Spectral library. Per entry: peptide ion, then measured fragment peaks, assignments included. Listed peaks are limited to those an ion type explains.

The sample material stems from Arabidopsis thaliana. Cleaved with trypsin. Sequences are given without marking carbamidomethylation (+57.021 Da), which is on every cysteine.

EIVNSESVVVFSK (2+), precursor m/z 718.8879
1194.653 ... 5 y11
1095.586 ... 26 y10
981.518 ... 6 y9
765.453 ... 20 y7
678.419 ... 7 y6
579.346 ... 22 y5
480.280 ... 23 y4
415.220 ... 7 int(ESVV)
385.246 ... 6 int(SVVV)
381.215 ... 32 y3
331.126 ... 9 int(NSE)
313.114 ... 7 int(NSE-H2O)
286.173 ... 11 int(SVV)
268.163 ... 8 int(SVV-H2O)
247.145 ... 6 int(VF)
243.130 ... 22 b2
234.141 ... 26 y2
215.137 ... 100 a2
214.117 ... 11 int(VN)
202.082 ... 6 int(NS)
199.143 ... 9 int(VV)
147.112 ... 6 y1
Est. probability: 0.99

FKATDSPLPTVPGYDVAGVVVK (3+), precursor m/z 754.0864
1157.620 ... 8 b11
1103.610 ... 18 y11
1058.566 ... 14 b10
1040.537 ... 23 b10-H2O
1006.573 ... 26 y10
957.503 ... 11 b9
860.455 ... 58 b8
842.453 ... 10 b8-H2O
786.472 ... 13 y8
650.313 ... 17 b6
632.311 ... 17 b6-H2O
572.382 ... 19 y6
532.244 ... 27 int(PGYDV)
501.337 ... 22 y5
433.172 ... 100 int(PGYD)
375.152 ... 10 int(ATDS)
345.248 ... 14 y3
343.162 ... 13 int(DVAG)
336.116 ... 11 int(GYD)
327.204 ... 26 int(VAGV)
298.175 ... 11 int(SPL)
276.166 ... 12 b2
246.179 ... 21 y2
Est. probability: 0.99